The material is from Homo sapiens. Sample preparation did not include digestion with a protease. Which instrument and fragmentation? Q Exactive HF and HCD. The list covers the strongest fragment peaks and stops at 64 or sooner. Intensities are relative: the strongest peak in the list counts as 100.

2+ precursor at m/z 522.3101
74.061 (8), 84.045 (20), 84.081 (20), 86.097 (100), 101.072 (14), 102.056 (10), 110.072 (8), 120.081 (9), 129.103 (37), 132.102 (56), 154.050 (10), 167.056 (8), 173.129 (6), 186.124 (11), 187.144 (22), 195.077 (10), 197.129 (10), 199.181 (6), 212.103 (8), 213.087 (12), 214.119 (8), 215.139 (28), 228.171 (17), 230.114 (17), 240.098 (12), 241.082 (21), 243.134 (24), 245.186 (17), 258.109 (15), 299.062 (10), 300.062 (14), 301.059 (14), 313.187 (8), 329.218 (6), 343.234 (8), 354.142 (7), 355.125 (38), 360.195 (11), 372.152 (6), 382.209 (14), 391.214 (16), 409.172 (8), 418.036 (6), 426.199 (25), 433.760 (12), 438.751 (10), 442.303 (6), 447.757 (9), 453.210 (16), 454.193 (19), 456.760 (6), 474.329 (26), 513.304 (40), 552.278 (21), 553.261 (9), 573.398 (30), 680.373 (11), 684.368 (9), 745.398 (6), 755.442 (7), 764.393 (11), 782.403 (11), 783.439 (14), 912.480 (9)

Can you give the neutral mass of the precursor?
The expression (m/z − 1.00728) × 2 evaluates to 1042.606 Da.

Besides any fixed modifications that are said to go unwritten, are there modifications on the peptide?
No, nothing to report.

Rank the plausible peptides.
QENVVKTLL
Confidence in the match: secure, 99%
Could also be: none found

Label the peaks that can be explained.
[(132.10, "y1"), (245.19, "y2"), (474.33, "y4"), (573.40, "y5"), (258.11, "b2"), (372.15, "b3"), (456.76, "b8(2+)"), (240.10, "b2-H2O"), (241.08, "b2-NH3"), (354.14, "b3-H2O"), (355.13, "b3-NH3"), (453.21, "b4-H2O"), (454.19, "b4-NH3"), (552.28, "b5-H2O"), (553.26, "b5-NH3"), (680.37, "b6-H2O"), (782.40, "b7-NH3"), (391.21, "b7-H2O(2+)"), (447.76, "b8-H2O(2+)"), (101.07, "a1"), (230.11, "a2"), (513.30, "prec-H2O(2+)"), (186.12, "internal NV-CO"), (187.14, "internal TL-CO"), (197.13, "internal TL-H2O"), (214.12, "internal NV"), (215.14, "internal TL"), (228.17, "internal VK"), (313.19, "internal NVV"), (329.22, "internal VKT"), (343.23, "internal KTL"), (442.30, "internal VKTL"), (74.06, "T immonium"), (84.05, "E-H2O immonium"), (84.08, "K-NH3 immonium"), (86.10, "L/I immonium"), (102.06, "E immonium")]